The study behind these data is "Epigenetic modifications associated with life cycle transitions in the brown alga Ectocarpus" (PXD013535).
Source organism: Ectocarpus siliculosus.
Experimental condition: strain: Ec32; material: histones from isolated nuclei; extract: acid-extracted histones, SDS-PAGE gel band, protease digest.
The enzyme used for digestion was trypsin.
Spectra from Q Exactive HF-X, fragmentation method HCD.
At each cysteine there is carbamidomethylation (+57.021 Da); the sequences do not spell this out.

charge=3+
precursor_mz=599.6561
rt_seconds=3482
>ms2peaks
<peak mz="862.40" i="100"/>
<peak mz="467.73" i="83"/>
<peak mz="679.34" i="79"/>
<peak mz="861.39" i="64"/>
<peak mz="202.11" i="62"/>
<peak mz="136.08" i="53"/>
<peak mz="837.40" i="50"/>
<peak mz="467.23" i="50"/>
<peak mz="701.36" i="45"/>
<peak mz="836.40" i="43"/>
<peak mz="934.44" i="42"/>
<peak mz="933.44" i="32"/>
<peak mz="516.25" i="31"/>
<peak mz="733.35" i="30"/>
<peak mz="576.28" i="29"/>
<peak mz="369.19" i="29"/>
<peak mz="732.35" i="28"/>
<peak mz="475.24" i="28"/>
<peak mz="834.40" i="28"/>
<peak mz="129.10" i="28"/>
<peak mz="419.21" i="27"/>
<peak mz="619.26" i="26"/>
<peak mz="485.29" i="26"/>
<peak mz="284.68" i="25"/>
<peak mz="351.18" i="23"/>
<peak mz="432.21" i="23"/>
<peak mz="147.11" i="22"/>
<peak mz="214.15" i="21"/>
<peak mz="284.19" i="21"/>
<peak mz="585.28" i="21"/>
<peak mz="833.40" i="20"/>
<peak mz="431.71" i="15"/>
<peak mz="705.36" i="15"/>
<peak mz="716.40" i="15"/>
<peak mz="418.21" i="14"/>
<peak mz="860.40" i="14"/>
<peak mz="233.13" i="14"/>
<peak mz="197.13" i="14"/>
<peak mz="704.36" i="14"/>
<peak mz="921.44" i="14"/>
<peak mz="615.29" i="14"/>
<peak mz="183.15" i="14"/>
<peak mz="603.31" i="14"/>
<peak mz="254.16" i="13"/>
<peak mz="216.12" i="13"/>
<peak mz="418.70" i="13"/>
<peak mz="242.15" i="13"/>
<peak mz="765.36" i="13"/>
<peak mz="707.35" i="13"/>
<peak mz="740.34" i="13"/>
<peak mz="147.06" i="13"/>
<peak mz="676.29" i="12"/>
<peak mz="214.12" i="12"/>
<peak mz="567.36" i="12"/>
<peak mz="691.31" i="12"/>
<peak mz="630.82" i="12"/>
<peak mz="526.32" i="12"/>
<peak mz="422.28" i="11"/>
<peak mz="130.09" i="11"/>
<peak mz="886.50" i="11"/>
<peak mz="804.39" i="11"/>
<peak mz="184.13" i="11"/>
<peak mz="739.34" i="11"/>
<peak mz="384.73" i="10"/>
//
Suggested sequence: QIVVPPELGYPEGDRK
Est. probability: 90%
Also possible: none in contention
Modified residues: none
Chemical formula: C81H129N21O25
Intensity explained: 21%
Cleavages seen: 6 of 15
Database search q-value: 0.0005
Annotated peaks: 129.10: y1-H2O, 130.09: y1-NH3, 136.08: imm(Y), 147.11: y1, 214.15: a2, 242.15: b2, 351.18: y6^2, 422.28: b4-H2O, 630.82: y11^2, 679.34: y12^2, 701.36: y6, 921.44: y8